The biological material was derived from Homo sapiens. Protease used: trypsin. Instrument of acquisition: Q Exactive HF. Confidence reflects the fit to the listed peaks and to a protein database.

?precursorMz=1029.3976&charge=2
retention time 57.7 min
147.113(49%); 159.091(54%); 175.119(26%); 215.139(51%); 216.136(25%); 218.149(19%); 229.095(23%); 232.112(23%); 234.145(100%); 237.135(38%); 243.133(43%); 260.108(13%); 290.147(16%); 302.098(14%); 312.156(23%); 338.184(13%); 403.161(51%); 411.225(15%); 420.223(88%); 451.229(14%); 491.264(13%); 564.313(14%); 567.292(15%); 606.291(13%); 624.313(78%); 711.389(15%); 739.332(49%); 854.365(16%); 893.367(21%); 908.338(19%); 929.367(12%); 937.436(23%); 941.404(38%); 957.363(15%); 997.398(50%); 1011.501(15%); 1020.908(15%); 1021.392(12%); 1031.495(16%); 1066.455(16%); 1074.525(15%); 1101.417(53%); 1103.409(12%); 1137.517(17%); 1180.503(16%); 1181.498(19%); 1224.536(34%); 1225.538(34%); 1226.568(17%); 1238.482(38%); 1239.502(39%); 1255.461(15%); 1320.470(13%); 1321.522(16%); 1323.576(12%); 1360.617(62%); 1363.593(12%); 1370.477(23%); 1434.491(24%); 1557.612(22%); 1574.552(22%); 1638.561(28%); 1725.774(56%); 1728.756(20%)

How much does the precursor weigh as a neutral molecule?
(m/z − 1.00728) × 2 = 2056.781 Da.

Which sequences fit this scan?
IEGDEEM[Oxidation]HC[Carbamidomethyl]SDDGFWSK
Confidence: high

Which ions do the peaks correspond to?
mz,ion
147.113,y1
234.145,y2
420.223,y3
567.292,y4
624.313,y5
739.332,y6
854.365,y7
941.404,y8
1101.417,y9
1238.482,y10
908.338,y15++
243.133,b2
957.363,b8
1434.491,b12
1638.561,b14
216.136,y2-H2O
1321.522,y11-CH4SO
893.367,b8-CH4SO
1370.477,b12-CH4SO
215.139,a2
929.367,a8
997.398,precursor-CH4SO++
302.098,int EGD
159.091,immonium W

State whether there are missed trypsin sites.
Zero missed sites.

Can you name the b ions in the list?
b2, b8, b12 and b14.